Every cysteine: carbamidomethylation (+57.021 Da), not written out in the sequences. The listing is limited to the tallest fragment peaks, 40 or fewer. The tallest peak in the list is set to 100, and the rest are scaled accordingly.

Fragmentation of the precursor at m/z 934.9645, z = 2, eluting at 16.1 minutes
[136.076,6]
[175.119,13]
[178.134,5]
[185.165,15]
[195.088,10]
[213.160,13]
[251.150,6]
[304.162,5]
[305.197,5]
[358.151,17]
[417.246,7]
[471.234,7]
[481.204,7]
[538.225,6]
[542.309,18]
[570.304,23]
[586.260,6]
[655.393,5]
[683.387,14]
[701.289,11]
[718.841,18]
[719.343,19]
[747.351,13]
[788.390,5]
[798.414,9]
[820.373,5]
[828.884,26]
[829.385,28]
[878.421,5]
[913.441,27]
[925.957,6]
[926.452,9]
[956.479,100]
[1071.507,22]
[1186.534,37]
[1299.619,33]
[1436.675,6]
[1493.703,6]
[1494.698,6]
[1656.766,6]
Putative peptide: IVYGHLDDPANQEIER (confidence 0.99)
Molecular formula: C81H125N23O28
Bonds covered: 12 of 15
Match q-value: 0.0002
Protein: Aconitate hydratase, mitochondrial (Aco2, Q99KI0)
Residues: 69-84
Taxon: Mus musculus
Observed mass: 1867.914 Da
Interpreted peaks:
136.076: imm Y
175.119: y1
185.165: a2
195.088: internal GH
213.160: b2
251.150: internal HL
304.162: y2
358.151: internal YGH
417.246: y3
471.234: internal YGHL
481.204: internal HLDD
542.309: a5
570.304: b5
655.393: a6
683.387: b6
718.841: y12^2+
719.343: y12^2+ M+1
747.351: y13^2+
788.390: y6
798.414: b7
820.373: y14-NH3^2+
828.884: y14^2+
829.385: y14^2+ M+1
878.421: y15^2+
913.441: b8
925.957: precursor-H2O^2+
926.452: precursor-NH3^2+
956.479: y8
1071.507: y9
1186.534: y10
1299.619: y11
1436.675: y12
1493.703: y13
1494.698: y13 M+1
1656.766: y14

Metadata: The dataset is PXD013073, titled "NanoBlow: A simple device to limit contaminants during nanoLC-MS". organism=Mus musculus. Recorded for this sample: material: brain tryptic digest; dose: 500 ng peptide injected. The digestion used trypsin. Spectra were acquired by HCD fragmentation; the instrument was Q Exactive.